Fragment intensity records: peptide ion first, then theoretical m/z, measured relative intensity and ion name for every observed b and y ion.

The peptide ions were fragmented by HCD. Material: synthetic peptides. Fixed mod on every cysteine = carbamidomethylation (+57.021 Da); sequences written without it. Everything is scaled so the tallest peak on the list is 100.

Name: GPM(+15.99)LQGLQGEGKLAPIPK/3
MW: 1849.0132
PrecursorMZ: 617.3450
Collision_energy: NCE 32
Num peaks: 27
147.113 9 y_1
155.081 9 b_2
244.166 100 y_2
302.117 24 b_3
357.250 2 y_3
412.274 4 y_8++
415.201 10 b_4
454.302 12 y_4
505.306 6 y_10++
525.340 7 y_5
543.260 7 b_5
569.335 5 y_11++
600.281 4 b_6
625.877 5 y_12++
638.424 9 y_6
654.388 27 y_13++
698.866 2 b_14++
713.365 2 b_7
718.417 16 y_14++
774.959 23 y_15++
823.540 9 y_8
841.424 1 b_8
848.477 8 y_16++
952.583 4 y_9
1009.604 17 y_10
1137.663 6 y_11
1307.768 7 y_13

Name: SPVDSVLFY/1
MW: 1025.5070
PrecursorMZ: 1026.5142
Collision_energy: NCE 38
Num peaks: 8
182.081 4 y_1
185.092 52 b_2
284.160 45 b_3
329.150 7 y_2
399.187 100 b_4
486.219 46 b_5
585.288 15 b_6
698.372 1 b_7

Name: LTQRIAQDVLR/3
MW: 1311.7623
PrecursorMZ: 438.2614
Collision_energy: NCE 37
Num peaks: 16
175.119 92 y_1
215.139 14 b_2
250.153 3 b_4++
288.203 22 y_2
387.271 70 y_3
485.793 8 y_8++
499.299 13 b_4
502.298 28 y_4
549.823 43 y_9++
600.346 100 y_10++
612.383 4 b_5
630.357 17 y_5
683.420 6 b_6
701.394 31 y_6
814.478 31 y_7
1025.574 4 b_9

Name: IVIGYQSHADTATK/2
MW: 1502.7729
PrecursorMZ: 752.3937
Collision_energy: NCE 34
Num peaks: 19
147.113 28 y_1
213.160 100 b_2
248.160 25 y_2
319.198 11 y_3
383.265 12 b_4
415.704 3 y_8++
420.245 24 y_4
535.272 12 y_5
561.265 14 y_10++
589.775 40 y_11++
606.309 28 y_6
646.318 32 y_12++
743.368 34 y_7
830.400 49 y_8
958.459 14 y_9
1084.542 4 b_10
1121.522 16 y_10
1178.544 57 y_11
1291.628 38 y_12

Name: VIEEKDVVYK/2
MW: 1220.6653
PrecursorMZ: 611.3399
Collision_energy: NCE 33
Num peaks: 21
147.113 39 y_1
213.160 43 b_2
310.176 53 y_2
342.202 10 b_3
376.221 2 y_6++
409.245 16 y_3
440.742 5 y_7++
471.245 3 b_4
505.264 11 y_8++
508.313 21 y_4
561.806 44 y_9++
599.340 3 b_5
623.340 22 y_5
714.367 24 b_6
751.435 27 y_6
813.435 25 b_7
880.477 37 y_7
912.504 12 b_8
1009.520 100 y_8
1075.567 2 b_9
1122.604 12 y_9

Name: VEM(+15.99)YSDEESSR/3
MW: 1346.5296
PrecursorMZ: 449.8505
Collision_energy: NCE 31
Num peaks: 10
175.119 9 y_1
229.118 9 b_2
262.151 9 y_2
349.183 100 y_3
376.154 30 b_3
478.226 53 y_4
539.217 9 b_4
607.268 16 y_5
722.295 6 y_6
741.276 6 b_6

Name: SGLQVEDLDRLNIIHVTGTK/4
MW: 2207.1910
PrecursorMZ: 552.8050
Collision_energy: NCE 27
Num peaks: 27
145.061 11 b_2
147.113 7 y_1
258.145 25 b_3
321.682 11 y_6++
378.224 4 y_7++
386.203 11 b_4
406.230 5 y_4
456.265 4 y_12+++
485.272 5 b_5
493.960 9 y_13+++
505.298 11 y_5
532.302 11 y_14+++
575.316 40 y_15+++
608.339 100 y_16+++
626.380 4 y_11++
642.357 21 y_6
651.025 39 y_17+++
670.844 4 b_12++
683.894 7 y_12++
688.720 9 y_18+++
707.727 7 y_19+++
727.386 2 b_13++
740.436 11 y_13++
755.441 7 y_7
797.949 23 y_14++
862.471 33 y_15++
912.005 16 y_16++

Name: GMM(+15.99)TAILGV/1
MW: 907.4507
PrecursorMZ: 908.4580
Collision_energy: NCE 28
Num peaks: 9
189.069 1 b_2
288.192 7 y_3
336.105 21 b_3
401.276 4 y_4
437.152 16 b_4
508.189 100 b_5
621.273 98 b_6
734.358 32 b_7
791.379 8 b_8

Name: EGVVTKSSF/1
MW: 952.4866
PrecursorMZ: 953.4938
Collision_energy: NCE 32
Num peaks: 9
187.071 19 b_2
286.140 76 b_3
385.208 23 b_4
468.245 100 y_4
486.256 15 b_5
569.293 53 y_5
668.361 12 y_6
701.383 40 b_7
788.415 14 b_8

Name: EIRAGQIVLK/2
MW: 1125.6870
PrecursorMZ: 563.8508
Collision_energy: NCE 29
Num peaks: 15
147.113 53 y_1
260.197 60 y_2
328.180 6 b_6++
359.265 13 y_3
384.722 17 b_7++
399.235 2 b_3
434.256 12 b_8++
442.787 2 y_8++
499.329 64 y_9++
655.352 31 b_6
657.429 3 y_6
728.466 5 y_7
768.436 68 b_7
867.505 100 b_8
980.589 53 b_9

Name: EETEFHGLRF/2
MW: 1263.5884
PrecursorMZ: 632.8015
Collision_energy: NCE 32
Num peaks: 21
166.086 15 y_1
259.092 39 b_2
315.180 22 y_5++
322.187 11 y_2
360.140 10 b_3
388.714 18 y_6++
435.271 7 y_3
453.235 8 y_7++
489.183 6 b_4
492.293 88 y_4
503.759 34 y_8++
550.262 27 b_9++
568.280 7 y_9++
629.352 100 y_5
636.251 2 b_5
773.310 4 b_6
776.420 74 y_6
830.332 3 b_7
905.463 40 y_7
1006.510 52 y_8
1135.553 5 y_9